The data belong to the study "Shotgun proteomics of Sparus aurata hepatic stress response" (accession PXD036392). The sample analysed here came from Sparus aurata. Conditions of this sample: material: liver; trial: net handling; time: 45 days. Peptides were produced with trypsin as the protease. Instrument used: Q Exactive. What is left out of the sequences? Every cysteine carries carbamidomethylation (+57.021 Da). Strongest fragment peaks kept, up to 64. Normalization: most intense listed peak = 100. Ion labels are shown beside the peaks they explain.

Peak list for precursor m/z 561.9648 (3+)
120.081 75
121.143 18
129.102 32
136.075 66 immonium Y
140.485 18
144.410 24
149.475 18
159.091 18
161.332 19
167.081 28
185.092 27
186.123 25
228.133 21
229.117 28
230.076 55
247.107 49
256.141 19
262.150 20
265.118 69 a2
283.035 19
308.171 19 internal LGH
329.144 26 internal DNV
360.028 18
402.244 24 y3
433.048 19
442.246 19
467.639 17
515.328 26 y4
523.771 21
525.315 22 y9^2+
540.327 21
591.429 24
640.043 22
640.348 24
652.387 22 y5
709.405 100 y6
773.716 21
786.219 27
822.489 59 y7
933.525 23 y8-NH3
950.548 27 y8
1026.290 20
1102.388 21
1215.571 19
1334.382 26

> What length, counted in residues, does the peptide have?
Its length is 14 residues.

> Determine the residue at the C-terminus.
Residue: arginine (R).

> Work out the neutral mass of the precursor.
M = (m/z − 1.00728) × 3 = 1682.873 Da.

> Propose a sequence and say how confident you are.
1. EYLDNVQLGHILNR: confident

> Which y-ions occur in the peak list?
y3, y4, y5, y6, y7, y8 and y9.

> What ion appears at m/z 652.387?
You are looking at y5 at m/z 652.387, which corresponds to the last 5 residues (HILNR), charge 1+.

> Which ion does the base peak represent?
Assignment for m/z 709.405: y6, i.e. the last 6 residues (GHILNR), charge 1+.

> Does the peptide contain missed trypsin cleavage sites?
None were missed.